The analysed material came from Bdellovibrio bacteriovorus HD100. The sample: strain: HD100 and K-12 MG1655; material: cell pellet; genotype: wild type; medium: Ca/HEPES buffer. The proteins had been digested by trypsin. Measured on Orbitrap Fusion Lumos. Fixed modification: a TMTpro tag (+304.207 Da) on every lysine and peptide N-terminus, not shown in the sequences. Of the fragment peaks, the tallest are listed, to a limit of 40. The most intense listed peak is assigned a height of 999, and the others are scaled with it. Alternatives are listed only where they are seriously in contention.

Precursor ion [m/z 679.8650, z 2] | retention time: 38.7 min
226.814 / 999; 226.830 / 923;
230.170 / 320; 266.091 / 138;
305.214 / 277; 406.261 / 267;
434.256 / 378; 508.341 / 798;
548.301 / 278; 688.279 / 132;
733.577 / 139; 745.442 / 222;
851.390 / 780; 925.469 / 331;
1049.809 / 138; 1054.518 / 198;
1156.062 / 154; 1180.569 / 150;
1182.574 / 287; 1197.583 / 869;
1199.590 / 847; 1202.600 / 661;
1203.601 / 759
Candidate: ENGMDGK (80%)
Observed mass: 1357.715 Da
Peaks accounted for:
226.814 / 999 (unknown); 226.830 / 923 (unknown);
230.170 / 320 (unknown); 266.091 / 138 (unknown);
305.214 / 277 (cleaved tag); 406.261 / 267 (a1);
434.256 / 378 (b1); 508.341 / 798 (y2);
548.301 / 278 (b2); 688.279 / 132 (unknown);
733.577 / 139 (unknown); 745.442 / 222 (unknown);
851.390 / 780 (b5); 925.469 / 331 (y6);
1049.809 / 138 (unknown); 1054.518 / 198 (unknown);
1156.062 / 154 (unknown); 1180.569 / 150 (unknown);
1182.574 / 287 (unknown); 1197.583 / 869 (unknown);
1199.590 / 847 (unknown); 1202.600 / 661 (unknown);
1203.601 / 759 (unknown)